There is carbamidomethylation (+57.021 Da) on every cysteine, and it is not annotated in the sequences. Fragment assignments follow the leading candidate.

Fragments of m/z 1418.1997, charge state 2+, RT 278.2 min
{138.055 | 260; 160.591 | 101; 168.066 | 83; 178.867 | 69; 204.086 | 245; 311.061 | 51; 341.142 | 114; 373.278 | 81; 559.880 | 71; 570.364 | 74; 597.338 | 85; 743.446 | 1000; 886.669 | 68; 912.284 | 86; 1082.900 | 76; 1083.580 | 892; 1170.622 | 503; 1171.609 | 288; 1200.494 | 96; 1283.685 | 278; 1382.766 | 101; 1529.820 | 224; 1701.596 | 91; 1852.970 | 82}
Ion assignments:
| m/z | ion |
|---|---|
| 373.278 | y3 |
| 743.446 | y7 |
| 1083.580 | y11 |
| 1170.622 | y12 |
| 1283.685 | y13 |
| 1382.766 | y14 |
| 1529.820 | y15 |
| 912.284 | b8 |
| 341.142 | internal PGAD |
| 570.364 | internal PLIFV |
| 597.338 | internal PMAALL |
Leading candidate: AFGDSNCCAPLIFVLSPGADPMAALLK
Estimated confidence: 90%
Competing matches: none found
Elemental formula: C126H199N31O37S3; Protein's organism: Homo sapiens

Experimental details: Sample organism: Homo sapiens. The sample: material: ejaculated spermatozoa. The proteins underwent trypsin digestion. For these spectra the fragmentation method was HCD.